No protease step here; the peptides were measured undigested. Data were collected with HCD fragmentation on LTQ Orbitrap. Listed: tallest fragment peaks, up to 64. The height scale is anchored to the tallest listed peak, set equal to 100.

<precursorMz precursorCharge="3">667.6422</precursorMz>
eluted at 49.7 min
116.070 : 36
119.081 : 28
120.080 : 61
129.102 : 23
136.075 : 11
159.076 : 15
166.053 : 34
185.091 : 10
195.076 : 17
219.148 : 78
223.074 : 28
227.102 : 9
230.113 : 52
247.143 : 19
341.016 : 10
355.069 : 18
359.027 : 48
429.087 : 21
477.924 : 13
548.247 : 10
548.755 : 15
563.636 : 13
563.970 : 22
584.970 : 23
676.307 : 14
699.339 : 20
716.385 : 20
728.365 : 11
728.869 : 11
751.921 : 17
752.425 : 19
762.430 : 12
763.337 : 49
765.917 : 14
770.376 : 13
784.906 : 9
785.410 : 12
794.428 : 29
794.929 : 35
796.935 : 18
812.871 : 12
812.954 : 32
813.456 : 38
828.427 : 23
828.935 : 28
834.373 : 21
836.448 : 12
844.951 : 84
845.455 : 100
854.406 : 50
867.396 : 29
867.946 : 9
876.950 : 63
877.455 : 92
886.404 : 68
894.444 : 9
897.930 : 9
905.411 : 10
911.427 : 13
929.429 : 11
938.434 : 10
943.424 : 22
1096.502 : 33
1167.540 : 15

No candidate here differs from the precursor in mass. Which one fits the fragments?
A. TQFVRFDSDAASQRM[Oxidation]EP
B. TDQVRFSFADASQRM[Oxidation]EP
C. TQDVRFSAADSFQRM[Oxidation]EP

Option A, TQFVRFDSDAASQRM[Oxidation]EP. Matched b and y ions: 14 for A, 7 for B and 6 for C.

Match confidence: 99%
Peak assignments:
116.07  y1
548.25  y4
676.31  y5
763.34  y6
834.37  y7
905.41  y8
812.87  y14²⁺
886.40  y15²⁺
230.11  b2
894.44  b7
1096.50  b9
548.76  b9²⁺
1167.54  b10
943.42  b16²⁺
227.10  y2-H2O
699.34  y6-CH4SO
770.38  y7-CH4SO
854.41  y15-CH4SO²⁺
120.08  imm. F